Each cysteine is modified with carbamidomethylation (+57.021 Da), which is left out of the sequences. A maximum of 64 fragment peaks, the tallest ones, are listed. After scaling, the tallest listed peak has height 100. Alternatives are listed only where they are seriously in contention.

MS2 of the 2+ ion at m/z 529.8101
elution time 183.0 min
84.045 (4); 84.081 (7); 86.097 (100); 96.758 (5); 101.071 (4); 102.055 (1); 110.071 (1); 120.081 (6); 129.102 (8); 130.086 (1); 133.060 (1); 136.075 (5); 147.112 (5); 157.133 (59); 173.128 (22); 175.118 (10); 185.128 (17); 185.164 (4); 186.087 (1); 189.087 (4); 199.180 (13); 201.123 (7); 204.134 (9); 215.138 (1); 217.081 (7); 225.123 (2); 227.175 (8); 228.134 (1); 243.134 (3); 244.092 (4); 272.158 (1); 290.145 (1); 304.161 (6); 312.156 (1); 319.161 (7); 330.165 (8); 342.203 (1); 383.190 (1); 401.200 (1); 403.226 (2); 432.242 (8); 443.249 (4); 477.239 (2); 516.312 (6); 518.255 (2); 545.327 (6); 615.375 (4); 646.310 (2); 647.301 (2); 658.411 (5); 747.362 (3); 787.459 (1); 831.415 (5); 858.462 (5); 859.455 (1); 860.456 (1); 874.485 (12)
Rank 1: AISELILDGK
Probability: 0.80
Runners-up: AISELIIDGK (prob. 0.20)
Leucine and isoleucine cannot be told apart here.
Ion assignments (first sequence):
* 86.097 = imm(L/I)
* 157.133 = a2
* 173.128 = internal IS-CO
* 185.128 = b2
* 199.180 = internal LI-CO
* 874.485 = y8
* 204.134 = y2
* 330.165 = internal ISE
* 227.175 = internal LI
* 432.242 = y4
* 129.102 = y1-H2O
* 217.081 = internal SE
* 201.123 = internal IS
* 319.161 = y3
* 84.081 = imm(K-NH3)
* 545.327 = y5
* 658.411 = y6
* 147.112 = y1
* 84.045 = imm(E-H2O)
* 443.249 = internal ISEL
* 189.087 = internal SE-CO
* 243.134 = internal EL
* 225.123 = internal EL-H2O
* 787.459 = y7
* 383.190 = b4-H2O
* 130.086 = y1-NH3
* 102.055 = imm(E)
* 312.156 = internal ISE-H2O
* 272.158 = b3
* 215.138 = internal EL-CO
* 342.203 = internal ILD
* 401.200 = b4
Likely also present: IANADQLLTQDVER (3+), giving y1 175.118, y2 304.161, y3 403.226, y4 518.255, y5 646.310, y6 747.362

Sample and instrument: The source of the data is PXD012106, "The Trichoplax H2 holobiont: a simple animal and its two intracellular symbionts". Source organism: Trichoplax sp. H2. The sample: material: whole animals. Digestion protease: trypsin. The measurements used Q Exactive as the mass spectrometer and HCD for fragmentation.